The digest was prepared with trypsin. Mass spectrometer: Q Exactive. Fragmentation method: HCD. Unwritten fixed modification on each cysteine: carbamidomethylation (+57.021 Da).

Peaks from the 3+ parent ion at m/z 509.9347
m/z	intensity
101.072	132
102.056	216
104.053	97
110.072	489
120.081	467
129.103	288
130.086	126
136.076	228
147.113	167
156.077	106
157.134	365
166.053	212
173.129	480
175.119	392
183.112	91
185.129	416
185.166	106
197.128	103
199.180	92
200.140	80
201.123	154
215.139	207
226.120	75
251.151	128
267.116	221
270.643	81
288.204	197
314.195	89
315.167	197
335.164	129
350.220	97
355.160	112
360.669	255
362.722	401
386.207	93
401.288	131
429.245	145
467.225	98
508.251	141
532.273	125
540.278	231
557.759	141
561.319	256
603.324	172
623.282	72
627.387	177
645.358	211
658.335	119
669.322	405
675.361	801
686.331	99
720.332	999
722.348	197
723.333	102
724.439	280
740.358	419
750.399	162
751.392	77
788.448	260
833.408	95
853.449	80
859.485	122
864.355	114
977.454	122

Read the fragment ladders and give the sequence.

The precursor is at m/z 509.9347, its charge is 3+, and its neutral mass is 1526.782 Da.

y series | from C-terminus | start H2O + H+ (19.018):
y1 175.119: +156.101 = R
y2 288.204: +113.085 = L/I
y3 401.288: +113.084 = L/I
y4 561.319: +160.031 = C(+57.02)
y5 675.361: +114.042 = N
y6 788.448: +113.087 = L/I
y7 859.485: +71.037 = A
The gap from the last y ion to the whole peptide (MH+) is 668.30, which corresponds to residues left unassigned

For the b series, read from the N-terminus and start from a proton (1.007):
b2 200.140: +199.133 = a gap that may be A + K (this step gives no order)
b3 315.167: +115.027 = D
b5 540.278: +225.111 = a gap that may be P + Q (this step gives no order)
b6 669.322: +129.044 = E
b7 740.358: +71.036 = A
b8 853.449: +113.091 = L/I

So far the sequence reads [199.133]D[225.111]EALNCLLR, with masses in place of the unread parts. L stands for leucine or isoleucine, which have the same mass.

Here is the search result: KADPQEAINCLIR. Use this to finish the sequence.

KA weighs 199.132, for the gap of 199.133.
PQ weighs 225.111, for the gap of 225.111.
Whole peptide: calculated 1526.788 Da, measured 1526.782.

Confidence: secure, 99%
What each peak is:
* 101.072 = immonium Q
* 102.056 = immonium E
* 175.119 = y1
* 183.112 = b2-17
* 200.140 = b2
* 270.643 = b5^2
* 288.204 = y2
* 315.167 = b3
* 335.164 = b6^2
* 355.160 = internal PQE
* 401.288 = y3
* 540.278 = b5
* 561.319 = y4
* 658.335 = y5-17
* 669.322 = b6
* 675.361 = y5
* 722.348 = b7-18
* 723.333 = b7-17
* 740.358 = b7
* 788.448 = y6
* 853.449 = b8
* 859.485 = y7